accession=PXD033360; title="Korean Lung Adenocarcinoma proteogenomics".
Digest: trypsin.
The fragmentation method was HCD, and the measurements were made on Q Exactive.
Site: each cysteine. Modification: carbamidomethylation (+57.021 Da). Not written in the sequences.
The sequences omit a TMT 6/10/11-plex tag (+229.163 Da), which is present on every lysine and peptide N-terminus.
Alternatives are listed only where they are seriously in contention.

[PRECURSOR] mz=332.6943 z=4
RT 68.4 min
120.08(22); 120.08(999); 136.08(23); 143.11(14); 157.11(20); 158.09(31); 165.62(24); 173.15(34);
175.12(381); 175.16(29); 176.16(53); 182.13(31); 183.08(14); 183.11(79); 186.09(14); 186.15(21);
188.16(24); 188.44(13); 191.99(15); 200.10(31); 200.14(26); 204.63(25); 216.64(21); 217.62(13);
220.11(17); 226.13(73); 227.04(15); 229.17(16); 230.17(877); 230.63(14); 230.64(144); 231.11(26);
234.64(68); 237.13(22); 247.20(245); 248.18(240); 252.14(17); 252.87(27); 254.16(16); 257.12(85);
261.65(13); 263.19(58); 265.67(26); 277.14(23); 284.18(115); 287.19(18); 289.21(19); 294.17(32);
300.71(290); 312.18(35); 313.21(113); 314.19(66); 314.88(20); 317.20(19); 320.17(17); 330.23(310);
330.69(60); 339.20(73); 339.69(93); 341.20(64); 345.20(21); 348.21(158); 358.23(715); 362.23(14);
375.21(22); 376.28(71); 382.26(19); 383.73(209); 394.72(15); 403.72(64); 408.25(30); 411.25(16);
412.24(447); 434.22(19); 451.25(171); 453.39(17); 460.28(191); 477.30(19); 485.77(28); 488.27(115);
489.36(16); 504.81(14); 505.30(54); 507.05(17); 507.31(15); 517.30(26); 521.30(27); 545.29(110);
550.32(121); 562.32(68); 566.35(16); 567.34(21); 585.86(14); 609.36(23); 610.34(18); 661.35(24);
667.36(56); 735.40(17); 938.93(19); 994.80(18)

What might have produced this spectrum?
{"QFGAQVHRR": 0.99}

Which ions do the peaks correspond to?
{"175.12": "y1", "234.64": "y3^2", "567.34": "y4", "284.18": "y4^2", "348.21": "y5^2", "383.73": "y6^2", "412.24": "y7^2", "485.77": "y8^2", "358.23": "b1", "505.30": "b2", "562.32": "b3", "157.11": "y1-H2O", "158.09": "y1-NH3", "313.21": "y2-H2O", "314.19": "y2-NH3", "451.25": "y3-NH3", "226.13": "y3-NH3^2", "550.32": "y4-NH3", "339.69": "y5-NH3^2", "375.21": "y6-NH3^2", "403.72": "y7-NH3^2", "488.27": "b2-NH3", "545.29": "b3-NH3", "330.23": "a1", "477.30": "a2", "200.10": "int AQ", "237.13": "int VH", "257.12": "int GAQ", "294.17": "int HR", "521.30": "int QVHR", "120.08": "imm(F)", "230.17": "cleaved tag"}

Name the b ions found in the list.
b1, b2 and b3.

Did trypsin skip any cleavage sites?
n = 1; after R8.

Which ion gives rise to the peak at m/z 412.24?
The peak at m/z 412.24 is y7^2: the last 7 residues (GAQVHRR), charge 2+.

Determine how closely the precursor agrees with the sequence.
Calculated m/z 332.6941 implies an error of +0.7 ppm.